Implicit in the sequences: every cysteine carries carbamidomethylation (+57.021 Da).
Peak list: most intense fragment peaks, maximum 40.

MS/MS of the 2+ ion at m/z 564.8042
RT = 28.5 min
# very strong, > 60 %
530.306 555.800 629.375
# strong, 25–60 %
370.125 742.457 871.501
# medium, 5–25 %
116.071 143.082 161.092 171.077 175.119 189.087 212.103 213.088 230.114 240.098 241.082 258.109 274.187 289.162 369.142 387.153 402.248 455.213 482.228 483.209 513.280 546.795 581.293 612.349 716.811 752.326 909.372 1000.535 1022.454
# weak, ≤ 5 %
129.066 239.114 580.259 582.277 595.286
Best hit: QEELVQQVR 99%
Monoisotopic mass: 1127.5935 Da; Precursor error: +0.3 ppm; Bonds covered: 8 of 8; Protein: Methyl-CpG-binding domain protein 3 (MBD3, O95983); Taxon: Homo sapiens; Observed mass: 1127.594 Da
Peak annotations: y1 175.119, y2 274.187, y3 402.248, y4 530.306, y5 629.375, y6 742.457, y7 871.501, y8 1000.535, b2 258.109, b3 387.153, y4-NH3 513.280, y5-NH3 612.349, b2-H2O 240.098, b2-NH3 241.082, b3-H2O 369.142, b3-NH3 370.125, b4-H2O 482.228, b4-NH3 483.209, b5-H2O 581.293, b5-NH3 582.277, a2 230.114, p-H2O²⁺ 555.800

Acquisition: Species of origin: Homo sapiens. Proteins were cut into peptides with trypsin. Fragmentation was carried out by HCD.